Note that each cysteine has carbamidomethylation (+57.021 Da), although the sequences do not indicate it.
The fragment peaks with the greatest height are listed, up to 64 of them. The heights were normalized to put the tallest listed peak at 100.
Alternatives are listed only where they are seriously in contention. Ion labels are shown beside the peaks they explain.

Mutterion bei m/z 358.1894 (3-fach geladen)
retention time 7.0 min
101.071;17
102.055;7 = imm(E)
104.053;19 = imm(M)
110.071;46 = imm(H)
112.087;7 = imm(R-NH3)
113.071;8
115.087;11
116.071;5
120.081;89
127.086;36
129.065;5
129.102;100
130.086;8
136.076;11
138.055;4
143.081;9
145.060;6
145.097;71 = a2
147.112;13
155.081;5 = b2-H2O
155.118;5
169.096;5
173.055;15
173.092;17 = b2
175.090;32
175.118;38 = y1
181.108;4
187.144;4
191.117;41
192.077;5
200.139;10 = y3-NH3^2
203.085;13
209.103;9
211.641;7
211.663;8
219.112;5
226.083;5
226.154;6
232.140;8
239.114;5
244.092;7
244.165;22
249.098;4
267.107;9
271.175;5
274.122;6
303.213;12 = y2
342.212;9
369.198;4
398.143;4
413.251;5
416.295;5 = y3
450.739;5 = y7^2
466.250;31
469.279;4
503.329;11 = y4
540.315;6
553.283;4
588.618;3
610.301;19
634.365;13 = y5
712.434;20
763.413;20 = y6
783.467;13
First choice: TAHEMSLKR
Reliability: 99%
Modifications: none; Calculated monoisotopic mass: 1071.5495 Da; Intensity explained: 30%; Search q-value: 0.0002; Species: Mus musculus

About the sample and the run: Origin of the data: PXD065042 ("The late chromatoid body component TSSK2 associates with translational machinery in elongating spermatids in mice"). Species of origin: Mus musculus. Recorded for this sample: strain: C57BL/6; material: testis lysate; treatment: anti-TSSK2 immunoprecipitation; extract: co-immunoprecipitation on Protein G beads. Digest: trypsin. Fragmentation was carried out by HCD, with Q Exactive HF as the instrument.